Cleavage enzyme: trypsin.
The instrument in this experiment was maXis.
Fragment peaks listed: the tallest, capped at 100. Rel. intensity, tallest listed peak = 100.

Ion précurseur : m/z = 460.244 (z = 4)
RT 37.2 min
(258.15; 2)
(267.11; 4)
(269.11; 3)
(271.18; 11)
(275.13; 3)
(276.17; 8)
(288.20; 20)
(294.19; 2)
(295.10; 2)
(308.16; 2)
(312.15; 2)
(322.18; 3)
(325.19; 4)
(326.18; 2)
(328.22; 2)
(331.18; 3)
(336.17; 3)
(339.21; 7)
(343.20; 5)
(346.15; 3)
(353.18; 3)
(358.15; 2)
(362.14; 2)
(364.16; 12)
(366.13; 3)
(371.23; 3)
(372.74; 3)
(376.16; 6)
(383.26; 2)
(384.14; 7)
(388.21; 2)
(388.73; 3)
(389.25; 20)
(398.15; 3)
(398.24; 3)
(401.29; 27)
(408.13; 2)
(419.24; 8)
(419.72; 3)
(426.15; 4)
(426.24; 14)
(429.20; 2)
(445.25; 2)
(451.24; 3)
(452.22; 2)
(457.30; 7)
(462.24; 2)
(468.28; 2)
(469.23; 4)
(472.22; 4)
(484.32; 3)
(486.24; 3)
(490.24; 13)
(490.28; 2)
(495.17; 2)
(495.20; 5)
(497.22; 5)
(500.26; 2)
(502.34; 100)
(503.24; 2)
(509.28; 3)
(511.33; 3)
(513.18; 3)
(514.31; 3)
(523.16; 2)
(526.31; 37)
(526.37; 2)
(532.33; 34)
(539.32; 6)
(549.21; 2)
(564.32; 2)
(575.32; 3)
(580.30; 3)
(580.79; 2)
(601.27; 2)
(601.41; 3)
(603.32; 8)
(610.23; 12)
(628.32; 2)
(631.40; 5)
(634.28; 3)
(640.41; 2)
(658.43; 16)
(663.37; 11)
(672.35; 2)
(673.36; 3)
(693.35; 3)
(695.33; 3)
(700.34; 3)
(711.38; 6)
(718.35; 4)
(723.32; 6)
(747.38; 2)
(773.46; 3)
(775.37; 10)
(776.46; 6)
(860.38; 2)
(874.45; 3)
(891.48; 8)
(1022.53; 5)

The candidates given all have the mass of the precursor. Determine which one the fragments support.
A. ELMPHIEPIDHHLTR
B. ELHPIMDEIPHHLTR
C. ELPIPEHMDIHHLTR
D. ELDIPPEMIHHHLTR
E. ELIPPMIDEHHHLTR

C, i.e. ELPIPEHMDIHHLTR. Matched b and y ion counts: 5 for A, 4 for B, 11 for C, 4 for D and 5 for E.

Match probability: 0.99
Marked peaks:
276.17	y2
322.18	b3-18
388.73	y6^2+
389.25	y3
500.26	y12^3+
509.28	y4-17
526.31	y4
532.33	b5-18
580.30	y9^2+
663.37	y5
693.35	y11^2+
776.46	y6
874.45	y7-17
891.48	y7
1022.53	y8